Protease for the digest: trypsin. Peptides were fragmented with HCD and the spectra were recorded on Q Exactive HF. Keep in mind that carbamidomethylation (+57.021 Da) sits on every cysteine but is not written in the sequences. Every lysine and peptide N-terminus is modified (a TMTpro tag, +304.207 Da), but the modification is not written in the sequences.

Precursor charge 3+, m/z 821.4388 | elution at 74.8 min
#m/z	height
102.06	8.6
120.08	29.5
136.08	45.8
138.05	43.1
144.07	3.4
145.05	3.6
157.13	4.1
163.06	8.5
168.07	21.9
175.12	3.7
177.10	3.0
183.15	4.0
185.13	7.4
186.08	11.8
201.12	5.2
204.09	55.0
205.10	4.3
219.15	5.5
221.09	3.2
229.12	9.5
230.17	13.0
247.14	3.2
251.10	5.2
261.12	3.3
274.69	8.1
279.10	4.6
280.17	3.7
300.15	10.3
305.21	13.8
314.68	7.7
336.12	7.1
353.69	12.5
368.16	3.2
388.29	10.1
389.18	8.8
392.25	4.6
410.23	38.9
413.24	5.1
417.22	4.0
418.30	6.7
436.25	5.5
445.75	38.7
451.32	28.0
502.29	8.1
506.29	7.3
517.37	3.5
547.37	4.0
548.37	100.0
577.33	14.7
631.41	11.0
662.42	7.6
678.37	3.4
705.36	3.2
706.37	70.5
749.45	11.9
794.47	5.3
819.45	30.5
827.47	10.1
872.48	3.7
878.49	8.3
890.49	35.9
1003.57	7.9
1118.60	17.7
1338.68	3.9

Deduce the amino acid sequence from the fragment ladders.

The precursor at m/z 821.4388 with charge 3+ has a neutral mass of 2461.295 Da.

y ladder, read from the C-terminal end, beginning with water plus a proton (19.018):
y1 451.32: +432.30 = K(+304.21)
y2 548.37: +97.05 = P
y3 662.42: +114.05 = N
y4 749.45: +87.03 = S
y5 878.49: +129.04 = E
Subtracting the last y ion from MH+: 1583.81 = an unread stretch

The b-ion series, read from the N-terminus, with a start of 1.007 (one proton):
b1 392.25: +391.24 = S with the terminal +304.21
b2 506.29: +114.04 = N
b3 577.33: +71.04 = A
b4 706.37: +129.04 = E
b5 819.45: +113.08 = L/I
b6 890.49: +71.04 = A
b7 1003.57: +113.08 = L/I
b8 1118.60: +115.03 = D
b10 1338.68: +220.08 = a gap (could be G + Y, in either order)

Across the two ladders, b 1338.68 to the complement of y 878.49: 246.14 = a gap (could be F + V, in either order)

These singly charged ions give only part of the sequence: SNAELALD<gap 220.08><gap 246.14>ESNPK. I and L are not distinguished.

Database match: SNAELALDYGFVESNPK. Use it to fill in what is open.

Gap 220.08 -> YG (220.085)
Gap 246.14 -> FV (246.137)
The peptide's calculated mass is 2461.299 Da.

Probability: 99%
Assigned peaks: immonium E (102.06) | immonium F (120.08) | immonium Y (136.08) | int LA-CO (157.13) | int GF-CO (177.10) | int LA (185.13) | int LD-CO (201.12) | int GF (205.10) | int FV-CO (219.15) | int YG (221.09) | int LD (229.12) | int FV (247.14) | int DY-CO (251.10) | y(2)++ (274.69) | int DY (279.10) | int ALD (300.15) | tag ion (305.21) | int DYG (336.12) | int YGF (368.16) | b(1)+ (392.25) | int LALD (413.24) | y(1)+ (451.32) | b(2)+ (506.29) | y(2)+ (548.37) | b(3)+ (577.33) | y(3)+ (662.42) | a(4)+ (678.37) | b(4)+ (706.37) | y(4)+ (749.45) | b(5)+ (819.45) | b(6)-H2O+ (872.48) | y(5)+ (878.49) | b(6)+ (890.49) | b(7)+ (1003.57) | b(8)+ (1118.60) | b(10)+ (1338.68)